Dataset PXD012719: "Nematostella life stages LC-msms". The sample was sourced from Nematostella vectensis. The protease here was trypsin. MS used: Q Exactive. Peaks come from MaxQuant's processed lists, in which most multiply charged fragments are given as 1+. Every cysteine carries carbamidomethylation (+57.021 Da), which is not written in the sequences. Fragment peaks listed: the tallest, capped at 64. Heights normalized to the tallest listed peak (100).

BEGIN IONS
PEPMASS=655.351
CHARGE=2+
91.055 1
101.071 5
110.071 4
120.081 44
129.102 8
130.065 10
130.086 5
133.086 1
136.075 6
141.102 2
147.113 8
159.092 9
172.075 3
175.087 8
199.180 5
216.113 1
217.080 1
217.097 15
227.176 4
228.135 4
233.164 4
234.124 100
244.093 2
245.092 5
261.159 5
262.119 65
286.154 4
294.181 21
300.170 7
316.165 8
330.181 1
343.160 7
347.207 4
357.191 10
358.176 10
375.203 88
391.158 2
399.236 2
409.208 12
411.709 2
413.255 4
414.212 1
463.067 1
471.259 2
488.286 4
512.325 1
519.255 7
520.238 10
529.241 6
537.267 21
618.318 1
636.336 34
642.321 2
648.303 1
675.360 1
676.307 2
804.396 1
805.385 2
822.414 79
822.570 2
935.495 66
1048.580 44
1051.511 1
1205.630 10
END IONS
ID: NFLLWVQDFK
Match probability: 99%
PTMs: none
Formula: C65H92N14O15
Theoretical neutral mass: 1308.6867 Da
Share of listed intensity explained: 90%
Protein: Rab GDP dissociation inhibitor (NEMVEDRAFT_v1g163393, A7RW44)
Organism: Nematostella vectensis
Stretches of unproven order: N1-F2
Labelled peaks: {"147.113": "y1", "294.181": "y2", "409.208": "y3", "537.267": "y4", "636.336": "y5", "822.414": "y6", "411.709": "y6++", "935.495": "y7", "1048.580": "y8", "262.119": "b2", "375.203": "b3", "488.286": "b4", "129.102": "y1-H2O", "130.086": "y1-NH3", "519.255": "y4-H2O", "520.238": "y4-NH3", "804.396": "y6-H2O", "805.385": "y6-NH3", "245.092": "b2-NH3", "357.191": "b3-H2O", "358.176": "b3-NH3", "471.259": "b4-NH3", "234.124": "a2", "347.207": "a3", "199.180": "int(LL-CO)", "227.176": "int(LL)", "228.135": "int(VQ)", "233.164": "int(FL-CO)", "244.093": "int(QD)", "261.159": "int(FL)", "286.154": "int(WV)", "300.170": "int(LW)", "343.160": "int(VQD)", "391.158": "int(QDF)", "399.236": "int(LWV)", "413.255": "int(LLW)", "414.212": "int(WVQ)", "512.325": "int(LLWV)", "529.241": "int(WVQD)", "101.071": "immonium Q", "120.081": "immonium F", "159.092": "immonium W"}